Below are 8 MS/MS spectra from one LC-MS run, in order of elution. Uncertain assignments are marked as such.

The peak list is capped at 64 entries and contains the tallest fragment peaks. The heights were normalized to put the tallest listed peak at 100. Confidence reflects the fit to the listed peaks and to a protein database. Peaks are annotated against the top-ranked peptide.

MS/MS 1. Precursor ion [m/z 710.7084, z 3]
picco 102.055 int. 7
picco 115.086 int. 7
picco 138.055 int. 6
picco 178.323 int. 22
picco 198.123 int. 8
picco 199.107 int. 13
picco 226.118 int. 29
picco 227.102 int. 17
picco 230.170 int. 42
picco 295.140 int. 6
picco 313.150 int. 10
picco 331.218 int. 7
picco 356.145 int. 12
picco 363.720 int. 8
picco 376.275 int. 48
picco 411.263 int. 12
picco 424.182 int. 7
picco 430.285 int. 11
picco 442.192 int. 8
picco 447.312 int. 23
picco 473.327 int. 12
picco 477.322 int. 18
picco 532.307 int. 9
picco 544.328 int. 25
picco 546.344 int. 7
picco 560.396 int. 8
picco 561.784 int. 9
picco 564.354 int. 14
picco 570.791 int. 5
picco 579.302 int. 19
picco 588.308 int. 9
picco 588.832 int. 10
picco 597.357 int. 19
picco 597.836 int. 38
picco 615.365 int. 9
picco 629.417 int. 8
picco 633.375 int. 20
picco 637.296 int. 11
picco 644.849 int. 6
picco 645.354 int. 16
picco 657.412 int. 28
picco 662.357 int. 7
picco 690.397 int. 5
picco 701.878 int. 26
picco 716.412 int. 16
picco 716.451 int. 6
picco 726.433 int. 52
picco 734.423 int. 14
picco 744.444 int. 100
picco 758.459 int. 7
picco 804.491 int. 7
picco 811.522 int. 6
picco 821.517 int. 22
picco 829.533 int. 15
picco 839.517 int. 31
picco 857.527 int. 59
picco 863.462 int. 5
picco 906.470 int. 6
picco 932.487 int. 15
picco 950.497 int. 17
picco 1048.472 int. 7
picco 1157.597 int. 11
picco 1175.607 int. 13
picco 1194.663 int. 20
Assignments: 376.275 [y1] | 477.322 [y2] | 564.354 [y3] | 1048.472 [y7] | 637.296 [y9^2] | 331.218 [b1] | 430.285 [b2] | 544.328 [b3] | 657.412 [b4] | 744.444 [b5] | 857.527 [b6] | 546.344 [y3-H2O] | 633.375 [y4-H3PO4] | 734.423 [y5-H3PO4] | 863.462 [y6-H3PO4] | 950.497 [y7-H3PO4] | 1175.607 [y9-H3PO4] | 588.308 [y9-H3PO4^2] | 644.849 [y10-H3PO4^2] | 726.433 [b5-H2O] | 839.517 [b6-H2O] | 629.417 [a4] | 716.451 [a5] | 829.533 [a6] | 198.123 [int. PQ-CO] | 226.118 [int. PQ] | 295.140 [int. PQS-H2O] | 313.150 [int. PQS] | 411.263 [int. LSIP] | 442.192 [int. PQSE] | 102.055 [immonium E] | 230.170 [tag ion]
Putative peptide: [TMT6plex]-TVNLSIPQSETS[Phospho]STK[TMT6plex], 0.85; alternatively [TMT6plex]-TVNLSIPQSETSS[Phospho]TK[TMT6plex], 0.05
Mass error: +0.5 ppm | Protein: AMP deaminase 1 (Ampd1, Q3V1D3) | Species: Mus musculus

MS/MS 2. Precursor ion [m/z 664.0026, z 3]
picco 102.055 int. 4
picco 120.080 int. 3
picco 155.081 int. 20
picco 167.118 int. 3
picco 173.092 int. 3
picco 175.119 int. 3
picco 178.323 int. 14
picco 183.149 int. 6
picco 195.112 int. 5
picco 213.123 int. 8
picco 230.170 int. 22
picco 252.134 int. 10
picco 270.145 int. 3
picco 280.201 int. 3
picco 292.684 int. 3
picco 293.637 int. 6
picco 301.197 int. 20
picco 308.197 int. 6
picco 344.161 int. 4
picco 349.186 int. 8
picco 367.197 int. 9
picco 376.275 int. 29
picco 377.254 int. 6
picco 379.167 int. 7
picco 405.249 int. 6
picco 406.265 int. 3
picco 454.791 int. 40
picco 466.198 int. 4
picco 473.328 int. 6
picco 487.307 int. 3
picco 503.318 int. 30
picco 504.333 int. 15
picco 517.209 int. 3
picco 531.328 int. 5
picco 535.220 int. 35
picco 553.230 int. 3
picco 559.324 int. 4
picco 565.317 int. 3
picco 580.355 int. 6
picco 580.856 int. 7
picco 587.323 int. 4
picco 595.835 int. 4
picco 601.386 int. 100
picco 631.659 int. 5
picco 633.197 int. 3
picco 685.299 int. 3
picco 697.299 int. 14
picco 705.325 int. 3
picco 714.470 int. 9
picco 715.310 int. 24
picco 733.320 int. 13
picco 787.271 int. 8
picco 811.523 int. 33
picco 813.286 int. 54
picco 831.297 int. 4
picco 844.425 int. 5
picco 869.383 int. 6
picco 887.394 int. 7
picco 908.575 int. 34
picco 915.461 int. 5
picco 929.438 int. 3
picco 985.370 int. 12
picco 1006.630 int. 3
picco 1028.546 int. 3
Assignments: 376.275 [y1] | 504.333 [y2] | 601.386 [y3] | 301.197 [y3^2] | 714.470 [y4] | 811.523 [y5] | 406.265 [y5^2] | 908.575 [y6] | 454.791 [y6^2] | 503.318 [y7^2] | 580.355 [y9^2] | 379.167 [b1] | 466.198 [b2] | 633.197 [b3] | 831.297 [b5] | 985.370 [b7] | 487.307 [y2-NH3] | 292.684 [y3-NH3^2] | 535.220 [b3-H3PO4] | 733.320 [b5-H3PO4] | 813.286 [b5-H2O] | 887.394 [b7-H3PO4] | 155.081 [int. PG] | 167.118 [int. PP-CO] | 195.112 [int. PP] | 252.134 [int. PGP] | 308.197 [int. PPL] | 349.186 [int. PGPP] | 405.249 [int. PPPL] | 559.324 [int. PGPPPL] | 230.170 [tag ion] | 580.856 [y9^2 13C]
Putative peptide: [TMT6plex]-C[Methylthio]SS[Phospho]PTPGPPPLPQK[TMT6plex], 0.95
Mass error: -0.5 ppm | Protein: Liprin-beta-2 (Ppfibp2, O35711) | Species: Mus musculus

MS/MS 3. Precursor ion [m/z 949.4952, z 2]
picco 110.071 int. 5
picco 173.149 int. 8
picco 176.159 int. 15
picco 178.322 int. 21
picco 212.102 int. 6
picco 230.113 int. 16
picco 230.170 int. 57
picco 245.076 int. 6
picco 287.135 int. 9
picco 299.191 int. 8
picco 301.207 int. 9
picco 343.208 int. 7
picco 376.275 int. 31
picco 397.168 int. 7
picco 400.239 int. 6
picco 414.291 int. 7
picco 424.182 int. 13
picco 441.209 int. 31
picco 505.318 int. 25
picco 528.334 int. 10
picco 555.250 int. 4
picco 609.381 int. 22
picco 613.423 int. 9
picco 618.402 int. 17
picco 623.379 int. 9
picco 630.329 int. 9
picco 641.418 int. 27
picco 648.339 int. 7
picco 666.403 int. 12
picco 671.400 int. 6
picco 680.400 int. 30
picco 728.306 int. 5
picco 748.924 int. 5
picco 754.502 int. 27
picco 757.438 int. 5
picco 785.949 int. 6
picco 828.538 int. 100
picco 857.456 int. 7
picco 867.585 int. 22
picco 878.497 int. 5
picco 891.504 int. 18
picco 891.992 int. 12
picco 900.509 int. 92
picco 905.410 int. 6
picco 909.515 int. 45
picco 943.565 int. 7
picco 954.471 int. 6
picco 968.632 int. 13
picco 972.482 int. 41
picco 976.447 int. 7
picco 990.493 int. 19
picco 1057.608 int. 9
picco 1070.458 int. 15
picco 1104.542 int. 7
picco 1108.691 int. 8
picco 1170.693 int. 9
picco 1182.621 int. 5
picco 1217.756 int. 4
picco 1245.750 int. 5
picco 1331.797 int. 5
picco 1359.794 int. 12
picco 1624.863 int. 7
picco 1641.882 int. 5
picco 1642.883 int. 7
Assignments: 376.275 [y1] | 505.318 [y2] | 618.402 [y3] | 828.538 [y5] | 943.565 [y6] | 1057.608 [y7] | 1170.693 [y8] | 397.168 [b1] | 728.306 [b4] | 1070.458 [b7] | 400.239 [b2-H3PO4] | 630.329 [b4-H3PO4] | 857.456 [b6-H3PO4] | 972.482 [b7-H3PO4] | 1182.621 [b9-H3PO4] | 900.509 [parent-H3PO4^2] | 230.170 [tag ion]
Putative peptide: [TMT6plex]-S[Phospho]TTELNDPLIEK[TMT6plex], 0.98
Mass error: -4.9 ppm | Protein: LIM domain only 7 (Lmo7, A0AAQ4VMW3) | Species: Mus musculus

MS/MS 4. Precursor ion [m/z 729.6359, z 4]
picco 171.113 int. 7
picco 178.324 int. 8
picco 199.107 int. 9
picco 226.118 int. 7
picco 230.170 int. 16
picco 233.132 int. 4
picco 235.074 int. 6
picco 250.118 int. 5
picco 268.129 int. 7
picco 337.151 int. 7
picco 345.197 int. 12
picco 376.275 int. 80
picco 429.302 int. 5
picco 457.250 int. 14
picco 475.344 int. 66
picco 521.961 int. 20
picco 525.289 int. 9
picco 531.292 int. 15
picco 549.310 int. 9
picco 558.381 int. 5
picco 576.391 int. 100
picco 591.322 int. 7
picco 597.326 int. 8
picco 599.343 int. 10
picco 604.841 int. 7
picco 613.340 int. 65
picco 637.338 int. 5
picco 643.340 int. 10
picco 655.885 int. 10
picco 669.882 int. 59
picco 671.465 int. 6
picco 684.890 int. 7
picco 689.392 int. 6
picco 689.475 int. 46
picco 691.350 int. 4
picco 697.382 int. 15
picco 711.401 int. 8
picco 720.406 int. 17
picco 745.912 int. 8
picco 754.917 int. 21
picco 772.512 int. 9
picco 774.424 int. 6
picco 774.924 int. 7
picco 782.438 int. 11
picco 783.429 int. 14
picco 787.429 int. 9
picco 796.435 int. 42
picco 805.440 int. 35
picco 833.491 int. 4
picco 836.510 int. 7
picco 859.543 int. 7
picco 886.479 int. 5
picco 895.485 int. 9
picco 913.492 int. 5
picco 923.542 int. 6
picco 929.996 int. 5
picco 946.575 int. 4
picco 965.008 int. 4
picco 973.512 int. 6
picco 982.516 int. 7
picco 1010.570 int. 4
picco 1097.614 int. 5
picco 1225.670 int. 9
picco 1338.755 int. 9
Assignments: 376.275 [y1] | 475.344 [y2] | 576.391 [y3] | 689.475 [y4] | 836.510 [y5] | 923.542 [y6] | 1010.570 [y7] | 604.841 [y9^2] | 345.197 [b1] | 913.492 [b6] | 457.250 [b6^2] | 1097.614 [b8] | 549.310 [b8^2] | 1225.670 [b9] | 613.340 [b9^2] | 1338.755 [b10] | 669.882 [b10^2] | 720.406 [b11^2] | 558.381 [y3-H2O] | 671.465 [y4-H2O] | 772.512 [y5-CH4SO] | 859.543 [y6-CH4SO] | 946.575 [y7-CH4SO] | 895.485 [b6-H2O] | 711.401 [b11-H2O^2] | 754.917 [b12-H3PO4^2] | 805.440 [b13-H3PO4^2] | 171.113 [int. TP-CO] | 199.107 [int. TP] | 235.074 [int. SM[Oxidation]] | 230.170 [tag ion]
Putative peptide: [TMT6plex]-DIRPSDIAQITS[Phospho]TPTSSM[Oxidation]LTVK[TMT6plex], 0.70; alternatively [TMT6plex]-DIRPSDIAQIT[Phospho]STPTSSM[Oxidation]LTVK[TMT6plex], 0.15; alternatively [TMT6plex]-DIRPSDIAQITST[Phospho]PTSSM[Oxidation]LTVK[TMT6plex], 0.15
Protein: Titin (Ttn, A2ASS6) | Species: Mus musculus

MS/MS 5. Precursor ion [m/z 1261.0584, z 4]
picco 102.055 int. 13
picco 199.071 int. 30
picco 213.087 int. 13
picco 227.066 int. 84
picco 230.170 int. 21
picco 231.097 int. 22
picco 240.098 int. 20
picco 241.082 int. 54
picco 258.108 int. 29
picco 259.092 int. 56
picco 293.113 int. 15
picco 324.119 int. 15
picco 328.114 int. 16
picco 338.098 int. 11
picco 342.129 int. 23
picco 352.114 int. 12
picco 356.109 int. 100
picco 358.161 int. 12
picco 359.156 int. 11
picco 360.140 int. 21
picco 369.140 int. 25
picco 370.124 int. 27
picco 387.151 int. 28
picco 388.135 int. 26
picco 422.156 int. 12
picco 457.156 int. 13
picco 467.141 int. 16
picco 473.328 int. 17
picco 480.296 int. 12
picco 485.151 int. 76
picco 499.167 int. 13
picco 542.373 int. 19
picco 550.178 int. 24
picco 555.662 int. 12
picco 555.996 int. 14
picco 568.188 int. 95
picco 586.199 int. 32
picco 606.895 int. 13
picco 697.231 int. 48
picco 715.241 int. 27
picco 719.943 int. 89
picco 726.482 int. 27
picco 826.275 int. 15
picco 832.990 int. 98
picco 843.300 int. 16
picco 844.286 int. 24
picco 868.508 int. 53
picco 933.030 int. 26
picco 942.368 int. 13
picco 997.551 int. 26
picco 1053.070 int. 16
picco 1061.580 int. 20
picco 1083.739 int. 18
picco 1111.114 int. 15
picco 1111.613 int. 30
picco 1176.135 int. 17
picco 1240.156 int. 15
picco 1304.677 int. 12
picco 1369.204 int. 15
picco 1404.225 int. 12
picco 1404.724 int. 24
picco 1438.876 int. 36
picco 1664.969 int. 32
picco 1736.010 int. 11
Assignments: 473.328 [y2] | 726.482 [y4] | 1083.739 [y5] | 542.373 [y5^2] | 606.895 [y6^2] | 1438.876 [y8] | 719.943 [y8^2] | 480.296 [y8^3] | 1664.969 [y10] | 832.990 [y10^2] | 555.662 [y10^3] | 1736.010 [y11] | 868.508 [y11^2] | 933.030 [y12^2] | 997.551 [y13^2] | 1061.580 [y14^2] | 1111.114 [y15^2] | 1240.156 [y17^2] | 1304.677 [y18^2] | 1404.225 [y20^2] | 1053.070 [y14-NH3^2] | 227.066 [b2-H3PO4] | 356.109 [b3-H3PO4] | 485.151 [b4-H3PO4] | 586.199 [b5-H3PO4] | 715.241 [b6-H3PO4] | 843.300 [b7-H3PO4] | 942.368 [b8-H3PO4] | 213.087 [int. ET-H2O] | 231.097 [int. ET] | 240.098 [int. EQ-H2O] | 241.082 [int. EE-H2O] | 258.108 [int. EQ] | 259.092 [int. EE] | 293.113 [int. YE] | 342.129 [int. EET-H2O] | 358.161 [int. VEE] | 359.156 [int. TEQ] | 360.140 [int. EET] | 369.140 [int. EEQ-H2O] | 370.124 [int. EEE-H2O] | 387.151 [int. EEQ] | 388.135 [int. EEE] | 422.156 [int. YEE] | 102.055 [immonium E] | 230.170 [tag ion] | 555.996 [y10^3 13C] | 1111.613 [y15^2 13C] | 1404.724 [y20^2 13C]
Putative peptide: [Acetyl]-S[Phospho]DEETEQVEEQYEEEEEAQEEEVQEEAPEPEEK[TMT6plex]PRPK[TMT6plex], 0.99
Mass error: +1.4 ppm | Protein: Isoform B1e16 of Troponin T, fast skeletal muscle (Tnnt3, Q9QZ47-7) | Species: Mus musculus

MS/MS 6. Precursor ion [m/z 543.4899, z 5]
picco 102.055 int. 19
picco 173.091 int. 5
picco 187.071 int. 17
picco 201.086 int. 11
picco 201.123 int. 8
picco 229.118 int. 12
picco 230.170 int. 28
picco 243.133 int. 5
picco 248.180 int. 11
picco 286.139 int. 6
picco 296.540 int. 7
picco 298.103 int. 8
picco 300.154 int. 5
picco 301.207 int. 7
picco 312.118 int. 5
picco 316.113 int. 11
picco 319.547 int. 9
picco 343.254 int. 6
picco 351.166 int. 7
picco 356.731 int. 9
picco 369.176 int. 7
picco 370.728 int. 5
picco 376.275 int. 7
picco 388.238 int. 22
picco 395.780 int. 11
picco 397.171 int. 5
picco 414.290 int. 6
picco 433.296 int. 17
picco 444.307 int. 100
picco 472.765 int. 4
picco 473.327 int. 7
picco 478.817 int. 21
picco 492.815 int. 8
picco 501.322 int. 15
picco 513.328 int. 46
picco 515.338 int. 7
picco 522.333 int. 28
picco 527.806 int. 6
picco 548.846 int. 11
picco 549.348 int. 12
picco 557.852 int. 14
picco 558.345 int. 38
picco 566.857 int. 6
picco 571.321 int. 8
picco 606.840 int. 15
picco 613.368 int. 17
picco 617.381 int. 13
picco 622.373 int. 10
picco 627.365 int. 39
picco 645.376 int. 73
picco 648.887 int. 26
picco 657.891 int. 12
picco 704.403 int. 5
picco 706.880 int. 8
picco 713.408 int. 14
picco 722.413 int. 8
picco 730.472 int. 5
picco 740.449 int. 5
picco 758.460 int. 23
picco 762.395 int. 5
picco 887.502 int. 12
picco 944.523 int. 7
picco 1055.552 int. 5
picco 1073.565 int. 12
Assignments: 376.275 [y1] | 433.296 [y2] | 395.780 [y3^2] | 444.307 [y4^2] | 296.540 [y4^3] | 527.806 [y5^2] | 571.321 [y6^2] | 606.840 [y7^2] | 706.880 [y9^2] | 301.207 [b1] | 388.238 [b2] | 501.322 [b3] | 558.345 [b4] | 645.376 [b5] | 758.460 [b6] | 887.502 [b7] | 944.523 [b8] | 1073.565 [b9] | 478.817 [y5-H3PO4^2] | 522.333 [y6-H3PO4^2] | 557.852 [y7-H3PO4^2] | 622.373 [y8-H3PO4^2] | 657.891 [y9-H3PO4^2] | 722.413 [y10-H3PO4^2] | 762.395 [y10-H2O^2] | 627.365 [b5-H2O] | 740.449 [b6-H2O] | 1055.552 [b9-H2O] | 473.327 [a3] | 617.381 [a5] | 173.091 [int. EA-CO] | 187.071 [int. EG] | 201.086 [int. EA] | 201.123 [int. SL] | 229.118 [int. EV] | 243.133 [int. LE] | 286.139 [int. GEV] | 298.103 [int. EGE-H2O] | 300.154 [int. LEG] | 316.113 [int. EGE] | 102.055 [immonium E] | 230.170 [tag ion]
Putative peptide: [TMT6plex]-ASLGSLEGEVEAEASS[Phospho]PK[TMT6plex]GK[TMT6plex], 0.98
Mass error: -2.2 ppm | Protein: AHNAK nucleoprotein (Ahnak, E9Q616) | Species: Mus musculus

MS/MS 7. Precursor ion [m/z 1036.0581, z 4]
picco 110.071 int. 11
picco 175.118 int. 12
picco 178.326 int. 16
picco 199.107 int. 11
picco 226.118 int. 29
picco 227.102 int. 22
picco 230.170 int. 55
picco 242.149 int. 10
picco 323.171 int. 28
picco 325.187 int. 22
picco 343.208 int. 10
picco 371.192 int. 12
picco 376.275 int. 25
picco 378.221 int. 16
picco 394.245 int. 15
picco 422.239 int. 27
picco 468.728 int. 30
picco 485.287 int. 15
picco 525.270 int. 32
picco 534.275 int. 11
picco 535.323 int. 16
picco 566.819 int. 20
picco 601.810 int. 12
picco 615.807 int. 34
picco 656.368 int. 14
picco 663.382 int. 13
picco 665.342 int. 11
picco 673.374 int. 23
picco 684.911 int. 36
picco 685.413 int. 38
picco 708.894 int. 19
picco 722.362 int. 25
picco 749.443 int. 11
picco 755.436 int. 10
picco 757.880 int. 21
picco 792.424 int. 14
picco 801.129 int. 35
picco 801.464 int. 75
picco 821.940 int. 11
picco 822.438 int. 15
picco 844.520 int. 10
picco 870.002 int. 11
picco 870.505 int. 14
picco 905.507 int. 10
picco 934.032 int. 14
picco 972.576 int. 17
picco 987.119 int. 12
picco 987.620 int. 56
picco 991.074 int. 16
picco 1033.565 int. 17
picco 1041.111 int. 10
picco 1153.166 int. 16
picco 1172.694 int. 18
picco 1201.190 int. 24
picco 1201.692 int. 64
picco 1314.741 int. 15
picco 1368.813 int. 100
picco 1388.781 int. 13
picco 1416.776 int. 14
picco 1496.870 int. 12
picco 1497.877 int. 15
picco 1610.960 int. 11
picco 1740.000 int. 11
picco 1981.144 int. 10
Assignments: 175.118 [y1] | 343.208 [y3] | 844.520 [y6] | 972.576 [y7] | 1172.694 [y9] | 1368.813 [y11] | 684.911 [y11^2] | 1496.870 [y12] | 870.002 [y14^2] | 934.032 [y15^2] | 1201.190 [y20^2] | 801.129 [y20^3] | 534.275 [b7^2] | 615.807 [b8^2] | 665.342 [b9^2] | 722.362 [b10^2] | 757.880 [b11^2] | 242.149 [b2-NH3^2] | 656.368 [b4-H3PO4] | 755.436 [b5-H3PO4] | 378.221 [b5-H3PO4^2] | 468.728 [b6-H2O^2] | 485.287 [b7-H3PO4^2] | 525.270 [b7-H2O^2] | 566.819 [b8-H3PO4^2] | 673.374 [b10-H3PO4^2] | 1416.776 [b11-H3PO4] | 708.894 [b11-H3PO4^2] | 821.940 [b13-H3PO4^2] | 199.107 [int. PE-CO] | 226.118 [int. PQ] | 227.102 [int. PE] | 323.171 [int. PPQ] | 325.187 [int. PQV] | 371.192 [int. LQE] | 422.239 [int. PPQV] | 535.323 [int. PPQVL] | 663.382 [int. PPQVLQ] | 230.170 [tag ion] | 685.413 [y11^2 13C] | 801.464 [y20^3 13C] | 822.438 [b13-H3PO4^2 13C] | 870.505 [y14^2 13C] | 1201.692 [y20^2 13C] | 1497.877 [y12 13C]
Putative peptide: [TMT6plex]-NRSS[Phospho]VTLYVNAPEPPQVLQELQPVTVQSGK[TMT6plex]PAR, 0.50; alternatively [TMT6plex]-NRS[Phospho]SVTLYVNAPEPPQVLQELQPVTVQSGK[TMT6plex]PAR, 0.45
Protein: Titin (Ttn, A2ASS6) | Species: Mus musculus

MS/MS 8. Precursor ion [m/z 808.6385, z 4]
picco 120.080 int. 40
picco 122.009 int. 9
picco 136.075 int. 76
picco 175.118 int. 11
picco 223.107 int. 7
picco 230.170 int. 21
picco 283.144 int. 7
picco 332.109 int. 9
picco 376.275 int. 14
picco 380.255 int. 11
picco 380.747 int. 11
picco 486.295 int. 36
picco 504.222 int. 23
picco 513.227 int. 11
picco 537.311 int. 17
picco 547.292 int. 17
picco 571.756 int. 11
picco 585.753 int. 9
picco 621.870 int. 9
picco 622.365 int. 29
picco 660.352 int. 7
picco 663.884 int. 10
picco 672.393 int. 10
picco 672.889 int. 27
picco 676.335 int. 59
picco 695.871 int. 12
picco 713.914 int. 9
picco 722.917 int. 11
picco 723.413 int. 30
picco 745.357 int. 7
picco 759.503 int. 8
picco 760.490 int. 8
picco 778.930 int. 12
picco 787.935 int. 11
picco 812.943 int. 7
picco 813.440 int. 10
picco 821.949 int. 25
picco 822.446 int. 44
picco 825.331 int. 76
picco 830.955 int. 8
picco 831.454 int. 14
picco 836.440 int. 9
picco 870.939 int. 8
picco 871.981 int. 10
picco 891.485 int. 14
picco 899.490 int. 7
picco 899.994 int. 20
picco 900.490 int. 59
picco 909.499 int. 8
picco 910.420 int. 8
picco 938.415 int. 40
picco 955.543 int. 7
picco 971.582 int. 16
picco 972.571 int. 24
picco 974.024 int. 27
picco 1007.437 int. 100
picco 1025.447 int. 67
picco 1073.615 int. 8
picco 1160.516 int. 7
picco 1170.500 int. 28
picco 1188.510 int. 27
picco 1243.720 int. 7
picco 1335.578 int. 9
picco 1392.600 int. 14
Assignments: 175.118 [y1] | 759.503 [y4] | 380.255 [y4^2] | 971.582 [y6] | 486.295 [y6^2] | 621.870 [y9^2] | 672.393 [y10^2] | 870.939 [y13^2] | 547.292 [b3] | 676.335 [b4] | 825.331 [b5] | 938.415 [b6] | 1025.447 [b7] | 1188.510 [b8] | 1335.578 [b9] | 1392.600 [b10] | 663.884 [y10-NH3^2] | 713.914 [y11-H3PO4^2] | 821.949 [y13-H3PO4^2] | 899.994 [y15-H3PO4^2] | 1007.437 [b7-H2O] | 1170.500 [b8-H2O] | 910.420 [a6] | 1160.516 [a8] | 120.080 [immonium F] | 136.075 [immonium Y] | 230.170 [tag ion] | 822.446 [y13-H3PO4^2 13C]
Putative peptide: [TMT6plex]-STEEC[Methylthio]LSYFGVSET[Phospho]TGLTPDQVK[TMT6plex]R, 0.45; alternatively [TMT6plex]-STEEC[Methylthio]LSYFGVS[Phospho]ETTGLTPDQVK[TMT6plex]R, 0.40; alternatively [TMT6plex]-STEEC[Methylthio]LSYFGVSETT[Phospho]GLTPDQVK[TMT6plex]R, 0.05
Protein: Sarcoplasmic/endoplasmic reticulum calcium ATPase 1 (Atp2a1, Q8R429) | Species: Mus musculus

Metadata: The sample originates from Mus musculus. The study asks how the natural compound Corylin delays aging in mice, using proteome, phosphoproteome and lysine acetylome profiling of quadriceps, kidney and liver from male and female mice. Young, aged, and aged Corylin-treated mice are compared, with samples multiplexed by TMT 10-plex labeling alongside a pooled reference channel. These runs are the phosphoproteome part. Sample details: strain: C57BL/6J; material: quadriceps muscle; extract: TiO2 phosphopeptide enrichment (acetyl-lysine flow-through); sex: female; mixed groups: young, aged, aged + Corylin, pooled reference. The proteins had been digested by trypsin. Spectrometer: Orbitrap Fusion Lumos.